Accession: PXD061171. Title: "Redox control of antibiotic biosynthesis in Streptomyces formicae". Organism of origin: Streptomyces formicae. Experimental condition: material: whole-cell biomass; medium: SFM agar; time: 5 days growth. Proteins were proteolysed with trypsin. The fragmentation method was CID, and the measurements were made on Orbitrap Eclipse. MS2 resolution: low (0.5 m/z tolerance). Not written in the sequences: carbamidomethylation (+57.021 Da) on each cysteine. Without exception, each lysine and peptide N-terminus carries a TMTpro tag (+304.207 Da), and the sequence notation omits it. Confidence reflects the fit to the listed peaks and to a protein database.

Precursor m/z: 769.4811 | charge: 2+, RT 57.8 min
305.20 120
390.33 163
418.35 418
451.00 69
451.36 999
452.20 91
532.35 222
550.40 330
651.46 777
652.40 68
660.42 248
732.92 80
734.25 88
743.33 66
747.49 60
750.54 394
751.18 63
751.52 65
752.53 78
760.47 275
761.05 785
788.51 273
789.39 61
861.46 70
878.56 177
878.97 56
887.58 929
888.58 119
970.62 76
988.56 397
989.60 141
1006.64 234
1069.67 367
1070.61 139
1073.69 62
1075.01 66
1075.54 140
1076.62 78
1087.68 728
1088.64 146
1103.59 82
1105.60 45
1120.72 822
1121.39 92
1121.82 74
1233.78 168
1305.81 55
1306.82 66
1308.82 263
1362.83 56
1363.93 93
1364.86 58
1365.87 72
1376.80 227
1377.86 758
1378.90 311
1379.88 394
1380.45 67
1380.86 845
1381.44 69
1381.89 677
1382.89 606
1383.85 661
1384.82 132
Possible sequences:
1. INQQVTVK | 0.99
Elemental formula: C56[13C]14H122N14[15N]4O19 | Theoretical neutral mass: 1536.9485 Da | Error: -0.5 ppm | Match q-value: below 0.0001 | Protein: Trigger factor (tig, A0ABY3WR90) | Location: 35-42 | Species: Streptomyces formicae | Precursor neutral mass: 1536.948 Da | Residues whose order the peaks leave open: none
Explained peaks:
a1 390.33
b1 418.35
y1 451.36
y1 iso1 452.20
b2 532.35
y2 550.40
y3 651.46
y3 iso1 652.40
b3 660.42
y4 750.54
b4 788.51
b4 iso1 789.39
y5 878.56
b5 887.58
b5 iso1 888.58
b6-H2O 970.62
b6 988.56
y6 1006.64
b7-H2O 1069.67
b7 1087.68
b7 iso1 1088.64
y7-NH3 1103.59
y7 1120.72